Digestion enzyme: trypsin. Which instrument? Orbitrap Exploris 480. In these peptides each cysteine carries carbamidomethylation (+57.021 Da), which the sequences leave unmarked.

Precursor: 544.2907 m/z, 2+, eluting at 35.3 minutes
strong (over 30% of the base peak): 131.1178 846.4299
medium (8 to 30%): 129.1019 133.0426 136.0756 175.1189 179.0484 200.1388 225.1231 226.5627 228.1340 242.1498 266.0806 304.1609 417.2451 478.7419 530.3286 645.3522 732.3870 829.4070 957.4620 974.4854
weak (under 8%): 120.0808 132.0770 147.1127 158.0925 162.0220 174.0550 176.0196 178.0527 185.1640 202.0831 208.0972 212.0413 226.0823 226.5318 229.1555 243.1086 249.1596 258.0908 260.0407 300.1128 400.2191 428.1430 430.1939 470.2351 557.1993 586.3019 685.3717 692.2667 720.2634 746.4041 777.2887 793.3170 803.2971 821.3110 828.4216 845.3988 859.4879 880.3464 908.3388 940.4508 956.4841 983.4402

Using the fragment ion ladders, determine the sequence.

Converting the precursor at m/z 544.2907 (2+) to neutral mass gives 1086.567 Da.

y ladder as read from the C-terminus, with water plus a proton (19.018) as the base:
y1 175.1189: +156.1011 = R
y2 304.1609: +129.0420 = E
y3 417.2451: +113.0842 = L/I
y4 530.3286: +113.0835 = L/I
y5 645.3522: +115.0236 = D
y6 732.3870: +87.0348 = S
y7 846.4299: +114.0429 = N
y8 974.4854: +128.0555 = Q
From the end of the y ladder to the whole peptide (MH+): 113.09 = L/I

IQNSDILER, calculated mass 1086.567 Da, is the peptide that was matched. The steps do not tell L from I, so the letters chosen there are not shown by the ladders.

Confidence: 99%
Fragment annotation: y1+ (175.1189) | y2+ (304.1609) | y3+ (417.2451) | y4+ (530.3286) | y5+ (645.3522) | y6+ (732.3870) | y7+ (846.4299) | y8+ (974.4854) | b2+ (242.1498) | y1-NH3+ (158.0925) | y3-NH3+ (400.2191) | y7-H2O+ (828.4216) | y7-NH3+ (829.4070) | y8-H2O+ (956.4841) | y8-NH3+ (957.4620) | y8-H2O++ (478.7419) | b2-NH3+ (225.1231) | internal-NS (202.0831) | internal-QN (243.1086) | internal-NSDI (430.1939)